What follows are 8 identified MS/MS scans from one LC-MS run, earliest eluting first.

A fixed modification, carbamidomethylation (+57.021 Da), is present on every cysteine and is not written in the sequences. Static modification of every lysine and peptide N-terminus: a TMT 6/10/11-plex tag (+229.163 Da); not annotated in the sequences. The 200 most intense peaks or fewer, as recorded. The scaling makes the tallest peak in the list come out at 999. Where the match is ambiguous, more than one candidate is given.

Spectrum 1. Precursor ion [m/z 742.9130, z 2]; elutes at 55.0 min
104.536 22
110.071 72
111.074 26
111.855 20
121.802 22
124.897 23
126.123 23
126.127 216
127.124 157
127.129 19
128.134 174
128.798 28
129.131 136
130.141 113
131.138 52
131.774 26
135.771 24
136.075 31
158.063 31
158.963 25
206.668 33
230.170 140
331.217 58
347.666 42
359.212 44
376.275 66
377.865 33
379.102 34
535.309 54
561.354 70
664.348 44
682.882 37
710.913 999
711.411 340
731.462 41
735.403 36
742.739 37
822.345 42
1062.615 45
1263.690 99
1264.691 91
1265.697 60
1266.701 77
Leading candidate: EGFTM[+15.9949]IGQK
Conf.: 0.90
Calculated mass: 1483.8110 Da | Matched intensity: 73% | Backbone bonds with an ion: 4 of 8
Peak annotations: 710.913 [parent-CH4SO²⁺], 711.411 [parent-CH4SO²⁺ isotope], 126.127 [reporter ion], 128.134 [reporter ion], 127.124 [reporter ion], 230.170 [cleaved tag], 129.131 [reporter ion], 130.141 [reporter ion], 561.354 [y3], 376.275 [y1], 331.217 [a1], 535.309 [a3], 131.138 [reporter ion], 1062.615 [y8-CH4SO], 664.348 [b4], 359.212 [b1], 126.123 [reporter ion], 127.129 [reporter ion]

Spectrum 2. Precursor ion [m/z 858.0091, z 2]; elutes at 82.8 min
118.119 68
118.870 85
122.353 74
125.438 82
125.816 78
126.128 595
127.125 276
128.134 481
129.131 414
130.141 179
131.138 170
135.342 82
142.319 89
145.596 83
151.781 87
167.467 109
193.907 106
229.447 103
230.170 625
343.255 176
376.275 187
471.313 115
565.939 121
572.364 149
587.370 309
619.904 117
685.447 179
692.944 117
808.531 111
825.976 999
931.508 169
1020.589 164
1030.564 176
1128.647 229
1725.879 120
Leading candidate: LQTLVSEQPNK
Conf.: 0.99
Calculated mass: 1714.0031 Da | Matched intensity: 61% | Backbone bonds with an ion: 7 of 10
Peak annotations: 230.170 [cleaved tag], 126.128 [reporter ion], 128.134 [reporter ion], 129.131 [reporter ion], 587.370 [y3], 127.125 [reporter ion], 1128.647 [b8], 376.275 [y1], 130.141 [reporter ion], 685.447 [b4], 343.255 [b1], 1030.564 [y7], 131.138 [reporter ion], 931.508 [y6], 572.364 [b3], 471.313 [b2]

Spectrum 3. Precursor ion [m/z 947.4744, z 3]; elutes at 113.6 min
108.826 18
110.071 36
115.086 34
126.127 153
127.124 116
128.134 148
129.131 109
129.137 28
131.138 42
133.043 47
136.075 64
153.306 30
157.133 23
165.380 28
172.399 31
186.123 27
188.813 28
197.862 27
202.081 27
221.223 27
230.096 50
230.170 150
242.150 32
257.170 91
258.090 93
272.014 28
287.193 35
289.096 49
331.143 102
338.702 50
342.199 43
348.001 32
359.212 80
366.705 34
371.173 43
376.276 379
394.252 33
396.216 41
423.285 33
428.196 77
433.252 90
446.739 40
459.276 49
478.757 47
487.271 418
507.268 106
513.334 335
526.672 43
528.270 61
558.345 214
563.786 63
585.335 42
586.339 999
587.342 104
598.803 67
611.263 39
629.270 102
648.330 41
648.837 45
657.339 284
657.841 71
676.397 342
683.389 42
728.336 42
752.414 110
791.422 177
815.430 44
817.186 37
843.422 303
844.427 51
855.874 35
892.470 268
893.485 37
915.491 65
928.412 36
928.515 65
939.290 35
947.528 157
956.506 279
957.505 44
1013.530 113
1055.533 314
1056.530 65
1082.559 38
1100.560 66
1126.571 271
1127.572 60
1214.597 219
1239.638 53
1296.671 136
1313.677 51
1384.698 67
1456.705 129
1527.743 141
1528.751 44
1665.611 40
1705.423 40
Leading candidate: EQVPCLGSNVACGLAYTDYHK
Conf.: 0.99
Calculated mass: 2839.4039 Da | Matched intensity: 79% | Backbone bonds with an ion: 19 of 20
Peak annotations: 586.339 [b3], 487.271 [b2], 376.276 [y1], 676.397 [y3], 513.334 [y2], 1055.533 [y6], 843.422 [b5], 956.506 [b6], 1126.571 [y7], 892.470 [y5], 1214.597 [b9], 558.345 [a3], 791.422 [y4], 126.127 [reporter ion], 230.170 [cleaved tag], 128.134 [reporter ion], 1527.743 [y11], 1296.671 [y9], 1456.705 [y10], 127.124 [reporter ion], 1013.530 [b7], 129.131 [reporter ion], 587.342 [b3 isotope], 331.143 [int CLG], 629.270 [int PCLGSN], 258.090 [int PC], 257.170 [y2²⁺], 359.212 [b1], 428.196 [int PCLG], 1384.698 [b11], 1100.560 [b8], 1056.530 [y6 isotope], 928.515 [a6], 136.075 [imm(Y)], 563.786 [y7²⁺], 528.270 [y6²⁺], 1127.572 [y7 isotope], 844.427 [b5 isotope], 1313.677 [b10], 230.096 [int PC-CO], 338.702 [y3²⁺], 289.096 [int ACG], 459.276 [a2], 133.043 [imm(C(cam))], 648.837 [y9²⁺], 815.430 [a5], 1528.751 [y11 isotope], 957.505 [b6 isotope], 371.173 [int PCL], 683.389 [b4], 131.138 [reporter ion], 396.216 [y4²⁺], 446.739 [y5²⁺], 110.071 [imm(H)], 242.150 [int GLA], 129.137 [reporter ion], 202.081 [int SN]

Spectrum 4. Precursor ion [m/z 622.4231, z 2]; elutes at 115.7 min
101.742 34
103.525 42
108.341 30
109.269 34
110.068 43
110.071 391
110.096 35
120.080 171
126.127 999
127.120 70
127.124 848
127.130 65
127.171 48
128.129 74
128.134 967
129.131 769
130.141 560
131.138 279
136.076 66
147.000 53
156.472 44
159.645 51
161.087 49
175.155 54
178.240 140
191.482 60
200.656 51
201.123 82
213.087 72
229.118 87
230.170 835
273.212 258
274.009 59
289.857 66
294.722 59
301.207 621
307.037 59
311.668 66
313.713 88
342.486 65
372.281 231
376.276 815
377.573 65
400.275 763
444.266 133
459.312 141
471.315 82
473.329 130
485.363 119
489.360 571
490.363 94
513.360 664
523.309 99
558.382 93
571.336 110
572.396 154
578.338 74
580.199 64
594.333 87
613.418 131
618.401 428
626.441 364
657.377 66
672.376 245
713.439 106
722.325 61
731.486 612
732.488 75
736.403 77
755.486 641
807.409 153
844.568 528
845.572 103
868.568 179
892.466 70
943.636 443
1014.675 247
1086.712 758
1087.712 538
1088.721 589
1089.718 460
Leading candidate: AVILELK
Conf.: 0.99
Calculated mass: 1242.8317 Da | Matched intensity: 66% | Backbone bonds with an ion: 6 of 6
Peak annotations: 126.127 [reporter ion], 128.134 [reporter ion], 127.124 [reporter ion], 230.170 [cleaved tag], 376.276 [y1], 129.131 [reporter ion], 400.275 [b2], 513.360 [b3], 755.486 [b5], 301.207 [b1], 731.486 [y4], 489.360 [y2], 130.141 [reporter ion], 844.568 [y5], 943.636 [y6], 618.401 [y3], 626.441 [b4], 131.138 [reporter ion], 273.212 [a1], 372.281 [a2], 868.568 [b6], 613.418 [parent-H2O²⁺], 485.363 [a3], 845.572 [y5 isotope], 490.363 [y2 isotope], 732.488 [y4 isotope], 128.129 [reporter ion], 127.120 [reporter ion], 127.130 [reporter ion]

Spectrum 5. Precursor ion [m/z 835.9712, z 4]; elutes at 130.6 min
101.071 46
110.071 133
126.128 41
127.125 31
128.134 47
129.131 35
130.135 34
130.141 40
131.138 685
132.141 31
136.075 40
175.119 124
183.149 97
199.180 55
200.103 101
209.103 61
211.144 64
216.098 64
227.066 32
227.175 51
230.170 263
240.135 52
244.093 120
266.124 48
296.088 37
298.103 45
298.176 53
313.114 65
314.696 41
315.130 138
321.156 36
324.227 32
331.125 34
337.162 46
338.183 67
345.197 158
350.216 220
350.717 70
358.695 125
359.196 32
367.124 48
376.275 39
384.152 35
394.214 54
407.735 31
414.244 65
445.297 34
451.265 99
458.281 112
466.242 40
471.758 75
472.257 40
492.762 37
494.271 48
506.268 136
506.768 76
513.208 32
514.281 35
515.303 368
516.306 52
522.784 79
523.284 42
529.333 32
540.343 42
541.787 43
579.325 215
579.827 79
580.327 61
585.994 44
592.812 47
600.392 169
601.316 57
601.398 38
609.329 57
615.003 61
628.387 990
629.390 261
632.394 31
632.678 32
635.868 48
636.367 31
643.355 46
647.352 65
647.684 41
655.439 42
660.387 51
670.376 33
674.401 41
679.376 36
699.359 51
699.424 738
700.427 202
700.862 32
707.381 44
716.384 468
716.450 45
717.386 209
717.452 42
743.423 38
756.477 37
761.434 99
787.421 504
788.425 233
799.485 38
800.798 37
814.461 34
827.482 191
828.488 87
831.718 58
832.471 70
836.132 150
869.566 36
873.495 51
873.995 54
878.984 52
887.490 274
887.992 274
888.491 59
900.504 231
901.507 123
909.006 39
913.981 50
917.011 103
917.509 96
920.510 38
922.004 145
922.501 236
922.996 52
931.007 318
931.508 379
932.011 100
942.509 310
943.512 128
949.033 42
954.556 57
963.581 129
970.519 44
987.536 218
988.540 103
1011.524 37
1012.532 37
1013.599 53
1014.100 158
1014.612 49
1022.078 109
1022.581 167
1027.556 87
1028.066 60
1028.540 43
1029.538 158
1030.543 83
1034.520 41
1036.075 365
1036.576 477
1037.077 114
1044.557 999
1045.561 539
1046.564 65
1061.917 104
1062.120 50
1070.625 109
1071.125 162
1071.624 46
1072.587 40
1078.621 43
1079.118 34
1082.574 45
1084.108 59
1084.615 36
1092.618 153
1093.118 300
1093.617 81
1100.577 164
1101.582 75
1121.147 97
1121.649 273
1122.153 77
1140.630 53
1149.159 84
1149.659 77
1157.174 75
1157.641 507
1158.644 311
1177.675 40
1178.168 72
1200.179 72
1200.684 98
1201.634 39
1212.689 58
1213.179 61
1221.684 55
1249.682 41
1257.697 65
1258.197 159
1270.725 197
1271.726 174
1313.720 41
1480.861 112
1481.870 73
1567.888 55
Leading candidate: DLGLAQDSATNTKSPILLGSLAHQIYR
Conf.: 0.99
Calculated mass: 3339.8556 Da | Matched intensity: 79% | Backbone bonds with an ion: 24 of 26
Peak annotations: 1044.557 [y9], 628.387 [b4], 699.424 [b5], 131.138 [reporter ion], 1045.561 [y9 isotope], 1157.641 [y10], 787.421 [y6], 1036.576 [b16²⁺ isotope], 716.384 [y5], 931.508 [b14²⁺ isotope], 515.303 [b3], 1036.075 [b16²⁺], 931.007 [b14²⁺], 1158.644 [y10 isotope], 942.509 [b7], 1093.118 [b17²⁺ isotope], 887.992 [b13²⁺ isotope], 887.490 [b13²⁺], 230.170 [cleaved tag], 629.390 [b4 isotope], 922.501 [b14-NH3²⁺], 788.425 [y6 isotope], 900.504 [y7], 987.536 [y8], 579.325 [y4], 717.386 [y5 isotope], 700.427 [b5 isotope], 1270.725 [y11], 827.482 [b6], 1271.726 [y11 isotope], 600.392 [a4], 1100.577 [b9], 1071.125 [y17²⁺ isotope], 1258.197 [y21²⁺ isotope], 345.197 [b1], 1029.538 [b8], 1092.618 [b17²⁺], 922.004 [b14-H2O²⁺], 315.130 [int AQD], 110.071 [imm(H)], 943.512 [b7 isotope], 358.695 [y5²⁺], 175.119 [y1], 901.507 [y7 isotope], 244.093 [int QD], 1037.077 [b16²⁺ 2nd isotope], 1480.861 [y13], 458.281 [b2], 1070.625 [y17²⁺], 988.540 [y8 isotope], 200.103 [int AQ], 932.011 [b14²⁺ 2nd isotope], 451.265 [y3], 1200.684 [y20²⁺ isotope], 183.149 [int PI-CO], 1121.147 [y18²⁺], 828.488 [b6 isotope], 1027.556 [b16-NH3²⁺], 1149.159 [b18²⁺], 1030.543 [b8 isotope], 1093.617 [b17²⁺ 2nd isotope], 522.784 [y9²⁺], 1149.659 [b18²⁺ isotope], 1101.582 [b9 isotope], 1481.870 [y13 isotope], 1178.168 [b19²⁺ isotope], 1200.179 [y20²⁺], 338.183 [y2], 313.114 [int QDS-H2O], 1257.697 [y21²⁺], 1046.564 [y9 2nd isotope], 216.098 [int TN], 211.144 [int PI], 209.103 [int AH], 580.327 [y4 isotope], 1028.066 [b16-NH3²⁺ isotope], 1084.108 [b17-NH3²⁺], 888.491 [b13²⁺ 2nd isotope], 831.718 [parent-NH3⁴⁺], 1567.888 [y14], 199.180 [int IL-CO], 394.214 [y6²⁺], 298.176 [int SPI], 1013.599 [y16²⁺], 922.996 [b14-NH3²⁺ isotope], 516.306 [b3 isotope], 878.984 [b13-NH3²⁺], 660.387 [int NTKS], 699.359 [y5-NH3], 227.175 [int IL], 1062.120 [y17-NH3²⁺], 494.271 [y8²⁺], 266.124 [int HQ], 635.868 [y11²⁺], 128.134 [reporter ion], 337.162 [int AHQ], 1071.624 [y17²⁺ 2nd isotope], 101.071 [imm(Q)], 1082.574 [b9-H2O], 523.284 [y9²⁺ isotope], 674.401 [int TNTK], 126.128 [reporter ion], 130.141 [reporter ion], 1072.587 [a9], 1177.675 [b19²⁺], 136.075 [imm(Y)], 1201.634 [b10], 601.398 [a4 isotope], 799.485 [a6], 1012.532 [b8-H2O isotope], 1011.524 [b8-H2O], 321.156 [y2-NH3], 1084.615 [b17-NH3²⁺ isotope], 129.131 [reporter ion], 445.297 [int KS], 130.135 [reporter ion], 331.125 [int QDS], 324.227 [int PIL], 359.196 [y5²⁺ isotope], 636.367 [y11²⁺ isotope], 132.141 [reporter ion isotope], 127.125 [reporter ion]

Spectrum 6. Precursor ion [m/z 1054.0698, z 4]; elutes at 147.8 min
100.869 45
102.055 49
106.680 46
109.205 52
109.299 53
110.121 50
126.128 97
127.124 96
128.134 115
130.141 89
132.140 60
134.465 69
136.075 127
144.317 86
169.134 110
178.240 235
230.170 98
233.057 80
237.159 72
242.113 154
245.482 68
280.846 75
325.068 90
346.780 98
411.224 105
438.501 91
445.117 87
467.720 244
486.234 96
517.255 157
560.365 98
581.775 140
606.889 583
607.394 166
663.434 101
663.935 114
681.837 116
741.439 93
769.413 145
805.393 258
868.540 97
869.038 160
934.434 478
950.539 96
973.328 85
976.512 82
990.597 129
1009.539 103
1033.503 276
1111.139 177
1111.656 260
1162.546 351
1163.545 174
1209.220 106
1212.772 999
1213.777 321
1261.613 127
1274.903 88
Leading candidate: EEGPYEVEVTYDGVPVPGSPFPLEALPPTKPSK
Conf.: 0.90
Calculated mass: 4212.2491 Da | Matched intensity: 63% | Backbone bonds with an ion: 11 of 32
Peak annotations: 1212.772 [y7], 606.889 [y7²⁺], 934.434 [b6], 1162.546 [b8], 1213.777 [y7 isotope], 1033.503 [b7], 805.393 [b5], 1163.545 [b8 isotope], 607.394 [y7²⁺ isotope], 869.038 [y12²⁺ isotope], 242.113 [int PGS], 990.597 [y14²⁺], 1261.613 [b9], 136.075 [imm(Y)], 128.134 [reporter ion], 663.935 [y8²⁺ isotope], 1209.220 [y19²⁺], 411.224 [int PLEA], 663.434 [y8²⁺], 230.170 [cleaved tag], 560.365 [y3], 868.540 [y12²⁺], 126.128 [reporter ion], 486.234 [int PGSPF], 127.124 [reporter ion], 130.141 [reporter ion], 102.055 [imm(E)]

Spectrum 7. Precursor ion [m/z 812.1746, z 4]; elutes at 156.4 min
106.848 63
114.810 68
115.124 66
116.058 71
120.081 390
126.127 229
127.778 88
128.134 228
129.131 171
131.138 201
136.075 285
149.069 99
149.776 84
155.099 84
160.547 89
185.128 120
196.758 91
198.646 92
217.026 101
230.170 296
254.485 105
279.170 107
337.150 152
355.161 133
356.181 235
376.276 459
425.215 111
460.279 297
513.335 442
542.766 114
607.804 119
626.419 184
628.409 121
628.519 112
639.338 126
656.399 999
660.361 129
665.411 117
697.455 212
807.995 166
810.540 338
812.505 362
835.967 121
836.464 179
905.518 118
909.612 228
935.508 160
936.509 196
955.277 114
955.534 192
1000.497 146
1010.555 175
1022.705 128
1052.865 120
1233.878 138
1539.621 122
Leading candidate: MVPVPSSTFGSFFDGDCYIVLAIHK
Conf.: 0.90
Calculated mass: 3244.6707 Da | Matched intensity: 53% | Backbone bonds with an ion: 8 of 24
Peak annotations: 656.399 [b4], 376.276 [y1], 513.335 [y2], 120.081 [imm(F)], 810.540 [y5], 460.279 [b2], 230.170 [cleaved tag], 136.075 [imm(Y)], 126.127 [reporter ion], 128.134 [reporter ion], 909.612 [y6], 697.455 [y4], 131.138 [reporter ion], 626.419 [y3], 1010.555 [b8-H2O], 129.131 [reporter ion], 628.409 [a4], 185.128 [int LA]

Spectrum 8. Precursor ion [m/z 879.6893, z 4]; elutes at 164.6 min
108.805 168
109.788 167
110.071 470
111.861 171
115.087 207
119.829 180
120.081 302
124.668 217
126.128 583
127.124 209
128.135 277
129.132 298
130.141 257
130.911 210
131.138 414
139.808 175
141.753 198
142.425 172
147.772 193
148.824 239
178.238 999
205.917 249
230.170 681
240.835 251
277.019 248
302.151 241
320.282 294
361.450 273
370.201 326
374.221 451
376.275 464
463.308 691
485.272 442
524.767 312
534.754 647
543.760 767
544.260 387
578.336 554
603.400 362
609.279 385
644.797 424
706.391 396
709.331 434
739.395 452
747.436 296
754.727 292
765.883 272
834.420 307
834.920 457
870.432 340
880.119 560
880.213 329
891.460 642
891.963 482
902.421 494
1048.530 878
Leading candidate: HSADVMSEMAQIAEALLQAGANPNMQDSK
Conf.: 0.90
Calculated mass: 3514.7260 Da | Matched intensity: 48% | Backbone bonds with an ion: 10 of 28
Peak annotations: 1048.530 [y7], 543.760 [b8²⁺], 463.308 [y2], 230.170 [cleaved tag], 534.754 [b8-H2O²⁺], 126.128 [reporter ion], 578.336 [y3], 110.071 [imm(H)], 376.275 [y1], 739.395 [b5], 644.797 [b10²⁺], 131.138 [reporter ion], 706.391 [y4], 544.260 [b8²⁺ isotope], 609.279 [b9²⁺], 870.432 [b6], 370.201 [b5²⁺], 524.767 [y7²⁺], 129.132 [reporter ion], 128.135 [reporter ion], 130.141 [reporter ion], 127.124 [reporter ion]

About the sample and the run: The sample under study is from Felis catus. Experimental condition: material: kidney medulla. The protease used was trypsin. Acquisition was done on Orbitrap Fusion Lumos.